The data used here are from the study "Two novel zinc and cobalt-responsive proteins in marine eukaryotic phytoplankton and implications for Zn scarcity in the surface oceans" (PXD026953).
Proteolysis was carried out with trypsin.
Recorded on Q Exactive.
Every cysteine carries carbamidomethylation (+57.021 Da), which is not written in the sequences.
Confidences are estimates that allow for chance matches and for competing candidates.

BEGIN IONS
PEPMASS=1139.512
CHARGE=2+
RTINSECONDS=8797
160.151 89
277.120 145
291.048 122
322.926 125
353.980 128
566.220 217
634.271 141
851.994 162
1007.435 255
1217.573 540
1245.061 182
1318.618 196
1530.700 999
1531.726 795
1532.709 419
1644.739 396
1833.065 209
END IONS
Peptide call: EFVEENPDTPIAQLEACCR
Estimated probability: 90%
Alternatives: -
Formula: C95H148N26O35S2 | Matched intensity: 56% | Bond coverage: 7 of 18 | Source protein: 60S acidic ribosomal protein P0 (THAPSDRAFT_25812, B8CG46) | Stretches of unproven order: E1-F2, V3-E5, P7-D8, P10-I11, A12-E15, A16-R19
Assignments:
ion	m/z
y13+	1530.700
y10+	1217.573
y14+	1644.739
y8+	1007.435
y4+	566.220
y11+	1318.618
b2+	277.120
b5+	634.271